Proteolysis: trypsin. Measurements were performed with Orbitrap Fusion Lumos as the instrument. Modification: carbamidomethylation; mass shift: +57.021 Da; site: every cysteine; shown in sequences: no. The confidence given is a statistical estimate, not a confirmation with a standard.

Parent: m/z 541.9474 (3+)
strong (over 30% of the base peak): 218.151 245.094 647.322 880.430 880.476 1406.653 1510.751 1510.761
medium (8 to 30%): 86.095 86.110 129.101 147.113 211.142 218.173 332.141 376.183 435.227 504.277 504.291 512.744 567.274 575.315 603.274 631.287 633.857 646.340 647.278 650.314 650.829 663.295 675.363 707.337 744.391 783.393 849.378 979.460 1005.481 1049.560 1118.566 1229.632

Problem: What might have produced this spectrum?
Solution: IPM(ox)SLGEPHAELDAK [confident, 99%]

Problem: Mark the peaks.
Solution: 147.11 y(1); 218.15 y(2); 575.32 y(5); 646.34 y(6); 783.39 y(7); 880.43 y(8); 707.34 y(13)^2; 1510.75 y(14); 211.14 b(2); 1406.65 b(13); 129.10 y(1)-H2O; 86.10 L/I immonium

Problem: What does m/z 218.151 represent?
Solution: m/z 218.151 is y(2): the last 2 residues (AK), charge 1+.